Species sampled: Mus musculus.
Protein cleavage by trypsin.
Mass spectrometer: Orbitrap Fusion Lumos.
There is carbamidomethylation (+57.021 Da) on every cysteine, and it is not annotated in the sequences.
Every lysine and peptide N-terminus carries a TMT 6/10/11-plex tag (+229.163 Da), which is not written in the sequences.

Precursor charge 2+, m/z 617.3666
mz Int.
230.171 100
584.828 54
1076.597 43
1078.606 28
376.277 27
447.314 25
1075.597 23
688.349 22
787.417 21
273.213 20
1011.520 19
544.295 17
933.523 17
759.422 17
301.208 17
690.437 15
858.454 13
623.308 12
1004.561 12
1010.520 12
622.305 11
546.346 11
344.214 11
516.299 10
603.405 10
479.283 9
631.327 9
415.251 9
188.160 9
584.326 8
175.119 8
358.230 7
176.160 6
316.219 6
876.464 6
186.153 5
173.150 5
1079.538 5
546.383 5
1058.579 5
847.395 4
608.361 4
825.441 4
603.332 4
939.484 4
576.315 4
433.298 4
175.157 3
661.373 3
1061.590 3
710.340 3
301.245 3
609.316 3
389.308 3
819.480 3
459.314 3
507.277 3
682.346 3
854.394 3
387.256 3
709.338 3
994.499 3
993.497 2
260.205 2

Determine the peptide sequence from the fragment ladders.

Neutral mass 1232.719 Da (precursor m/z 617.3666, 2+).

y series, read from the C-terminus, starting from water plus a proton (19.018):
y1 376.277: +357.259 = K(+229.16)
y2 447.314: +71.037 = A
y3 546.383: +99.069 = V
y4 603.405: +57.022 = G
y5 690.437: +87.032 = S
y6 819.480: +129.043 = E
y? 933.523: +114.043 = maybe N, or G + G
What remains between the final y ion and the whole peptide (MH+)? 300.20 = A with the terminal +229.16

In the b series, reading runs from the N-terminus and begins at a proton (1.007):
b1 301.208: +300.201 = A with the terminal +229.16
b2 358.230: +57.022 = G
b3 415.251: +57.021 = G
b4 544.295: +129.044 = E
b5 631.327: +87.032 = S
b6 688.349: +57.022 = G
b7 787.417: +99.068 = V
b8 858.454: +71.037 = A
Subtracting water and the last b ion from MH+: 357.26 = K(+229.16)

Peptide matched to the spectrum: AGGESGVAK, computed mass 1232.713 Da.

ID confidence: 0.99
Peak identities:
376.277,y1
447.314,y2
546.383,y3
603.405,y4
690.437,y5
819.480,y6
933.523,y8
301.208,b1
358.230,b2
415.251,b3
544.295,b4
631.327,b5
688.349,b6
787.417,b7
858.454,b8
273.213,a1
387.256,a3
516.299,a4
603.332,a5
759.422,a7
608.361,p-H2O++
230.171,whole tag